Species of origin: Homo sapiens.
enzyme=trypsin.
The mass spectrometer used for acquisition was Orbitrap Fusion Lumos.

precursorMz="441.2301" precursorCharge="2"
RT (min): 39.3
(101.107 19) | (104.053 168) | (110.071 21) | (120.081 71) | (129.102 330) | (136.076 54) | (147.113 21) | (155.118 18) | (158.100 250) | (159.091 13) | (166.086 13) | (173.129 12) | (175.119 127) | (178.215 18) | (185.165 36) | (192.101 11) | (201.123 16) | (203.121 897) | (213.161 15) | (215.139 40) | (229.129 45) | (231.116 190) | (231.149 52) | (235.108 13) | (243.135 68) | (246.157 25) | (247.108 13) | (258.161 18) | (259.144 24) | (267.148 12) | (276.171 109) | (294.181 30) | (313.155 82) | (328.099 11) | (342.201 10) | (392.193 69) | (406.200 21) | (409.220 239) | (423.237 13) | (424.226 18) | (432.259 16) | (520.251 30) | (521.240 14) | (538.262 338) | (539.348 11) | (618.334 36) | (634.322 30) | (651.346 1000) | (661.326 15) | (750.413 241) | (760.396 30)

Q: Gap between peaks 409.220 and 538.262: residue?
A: Difference 129.042, in line with glutamate (E) (residue mass 129.043).

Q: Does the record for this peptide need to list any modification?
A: The answer is no.

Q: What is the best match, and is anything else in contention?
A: MVIEYAR
Reliability: 0.99

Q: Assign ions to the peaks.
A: immonium M (104.053), immonium Y (136.076), y1 (175.119), int. VI-CO (185.165), a2 (203.121), int. VI (213.161), int. IE-CO (215.139), y2-NH3 (229.129), b2 (231.116), int. YA (235.108), int. IE (243.135), y2 (246.157), int. VIE (342.201), y3-NH3 (392.193), int. IEY (406.200), y3 (409.220), y4-H2O (520.251), y4-NH3 (521.240), y4 (538.262), y5-NH3 (634.322), y5 (651.346), y6 (750.413)

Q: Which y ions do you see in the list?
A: y1, y2, y3, y4, y5 and y6.

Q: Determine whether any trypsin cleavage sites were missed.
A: There are none.

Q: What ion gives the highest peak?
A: Identity of m/z 651.346: y5 - the last 5 residues (IEYAR), charge 1+.